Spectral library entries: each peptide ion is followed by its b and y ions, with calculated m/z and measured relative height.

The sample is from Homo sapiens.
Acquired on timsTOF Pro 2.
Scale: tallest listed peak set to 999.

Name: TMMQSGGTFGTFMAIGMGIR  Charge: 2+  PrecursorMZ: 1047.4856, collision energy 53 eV
364.136(999) (b3);
476.265(454) (y4);
533.286(314) (y5);
646.370(413) (y6);
717.408(595) (y7);
848.448(892) (y8);
1153.586(487) (y11);
1300.654(454) (y12);
1448.601(223) (b14);
1602.777(281) (y16)

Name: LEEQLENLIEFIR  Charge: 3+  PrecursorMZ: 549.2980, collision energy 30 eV
243.134(691) (b2);
500.235(776) (b4);
564.314(648) (y4);
677.398(999) (y5);
742.362(478) (b6);
790.482(531) (y6);
856.405(478) (b7);
904.525(287) (y7);
969.489(340) (b8)

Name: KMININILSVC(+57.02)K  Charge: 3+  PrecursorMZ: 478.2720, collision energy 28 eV
260.143(327) (b2);
303.668(841) (y5(2+));
307.143(303) (y2);
373.227(327) (b3);
406.212(484) (y3);
487.270(557) (b4);
493.244(642) (y4);
600.354(454) (b5);
606.328(587) (y5);
714.397(999) (b6);
719.412(315) (y6);
827.481(963) (b7);
833.455(363) (y7);
940.565(406) (b8)